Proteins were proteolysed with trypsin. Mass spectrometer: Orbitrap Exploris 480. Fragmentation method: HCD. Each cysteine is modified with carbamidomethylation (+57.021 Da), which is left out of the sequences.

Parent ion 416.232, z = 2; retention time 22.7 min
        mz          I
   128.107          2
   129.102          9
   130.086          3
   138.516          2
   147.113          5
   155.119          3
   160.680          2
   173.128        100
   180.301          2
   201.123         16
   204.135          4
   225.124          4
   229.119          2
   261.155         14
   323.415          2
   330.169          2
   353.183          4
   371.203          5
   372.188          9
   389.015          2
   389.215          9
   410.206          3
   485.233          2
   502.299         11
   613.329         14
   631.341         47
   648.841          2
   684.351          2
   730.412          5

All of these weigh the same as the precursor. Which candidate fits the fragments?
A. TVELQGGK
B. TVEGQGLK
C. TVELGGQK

The answer is A.

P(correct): 99%
Peaks accounted for: 147.113 = y1 | 204.135 = y2 | 261.155 = y3 | 389.215 = y4 | 502.299 = y5 | 631.341 = y6 | 730.412 = y7 | 201.123 = b2 | 330.169 = b3 | 129.102 = y1-H2O | 130.086 = y1-NH3 | 371.203 = y4-H2O | 372.188 = y4-NH3 | 613.329 = y6-H2O | 173.128 = a2 | 229.119 = int. VE